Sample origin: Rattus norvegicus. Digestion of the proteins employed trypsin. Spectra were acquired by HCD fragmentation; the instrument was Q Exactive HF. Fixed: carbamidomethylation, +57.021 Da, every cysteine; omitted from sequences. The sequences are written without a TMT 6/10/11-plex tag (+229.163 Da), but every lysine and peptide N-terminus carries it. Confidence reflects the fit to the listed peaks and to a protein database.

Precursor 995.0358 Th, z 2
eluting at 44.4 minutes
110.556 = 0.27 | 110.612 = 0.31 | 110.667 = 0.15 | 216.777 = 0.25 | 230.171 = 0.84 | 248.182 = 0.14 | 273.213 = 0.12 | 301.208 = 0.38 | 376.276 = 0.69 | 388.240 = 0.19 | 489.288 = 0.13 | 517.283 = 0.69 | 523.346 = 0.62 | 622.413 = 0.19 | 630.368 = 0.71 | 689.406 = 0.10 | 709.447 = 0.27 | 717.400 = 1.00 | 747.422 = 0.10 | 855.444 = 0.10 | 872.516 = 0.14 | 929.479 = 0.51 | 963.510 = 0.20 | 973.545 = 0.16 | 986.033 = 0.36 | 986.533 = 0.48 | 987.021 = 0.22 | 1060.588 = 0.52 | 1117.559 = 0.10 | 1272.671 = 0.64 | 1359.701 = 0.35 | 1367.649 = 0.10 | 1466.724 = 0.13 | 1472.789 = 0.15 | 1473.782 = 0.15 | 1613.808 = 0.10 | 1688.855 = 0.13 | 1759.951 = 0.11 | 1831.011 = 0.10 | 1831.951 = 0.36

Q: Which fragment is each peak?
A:
376.28,y1
523.35,y2
622.41,y3
709.45,y4
872.52,y5
1060.59,y7
1272.67,y9
1359.70,y10
1472.79,y11
1688.86,y13
301.21,b1
388.24,b2
517.28,b3
630.37,b4
717.40,b5
929.48,b7
1117.56,b9
1367.65,b11
1466.72,b12
273.21,a1
489.29,a3
689.41,a5
986.03,p-H2O²⁺
230.17,whole tag
986.53,p-H2O²⁺ 13C
1473.78,y11 13C

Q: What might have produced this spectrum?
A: ASELSPDSTYSVFK (0.99)

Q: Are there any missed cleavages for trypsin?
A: No missed sites.

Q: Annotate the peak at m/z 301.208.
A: The signal at m/z 301.208 is annotated b1: the first residue (A), charge 1+.

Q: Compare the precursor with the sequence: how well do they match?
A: The calculated m/z equals 995.0327; accordingly, the error equals +3.1 ppm.

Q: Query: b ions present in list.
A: b1, b2, b3, b4, b5, b7, b9, b11 and b12.